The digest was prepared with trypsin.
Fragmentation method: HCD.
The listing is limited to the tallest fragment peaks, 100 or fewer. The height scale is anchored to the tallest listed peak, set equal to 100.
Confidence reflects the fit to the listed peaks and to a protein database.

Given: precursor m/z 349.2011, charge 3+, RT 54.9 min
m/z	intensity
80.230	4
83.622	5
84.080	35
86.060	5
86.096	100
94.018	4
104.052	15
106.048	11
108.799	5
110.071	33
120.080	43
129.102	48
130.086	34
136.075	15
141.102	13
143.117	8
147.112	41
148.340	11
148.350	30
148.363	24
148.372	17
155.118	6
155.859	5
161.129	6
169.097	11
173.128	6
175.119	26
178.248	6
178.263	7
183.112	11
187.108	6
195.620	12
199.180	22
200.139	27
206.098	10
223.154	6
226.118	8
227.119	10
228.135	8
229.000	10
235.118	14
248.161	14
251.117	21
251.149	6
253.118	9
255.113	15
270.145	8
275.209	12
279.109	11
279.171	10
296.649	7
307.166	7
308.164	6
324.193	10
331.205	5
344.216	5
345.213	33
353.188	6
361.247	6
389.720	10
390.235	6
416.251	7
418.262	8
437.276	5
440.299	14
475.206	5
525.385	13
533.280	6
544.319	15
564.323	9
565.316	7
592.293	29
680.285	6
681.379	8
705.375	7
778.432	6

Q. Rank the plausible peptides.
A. NIILSDDKK
How sure: 99%

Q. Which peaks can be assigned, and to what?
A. {"immonium K-NH3": 84.080, "immonium L/I": 86.096, "y1-H2O": 129.102, "y1-NH3": 130.086, "y1": 147.112, "y3-NH3^2": 187.108, "y3^2": 195.620, "a2": 200.139, "b2": 228.135, "y2": 275.209, "y5^2": 296.649, "b3-NH3": 324.193, "y6^2": 353.188, "y3": 390.235, "b4-NH3": 437.276, "y5": 592.293, "y6": 705.375}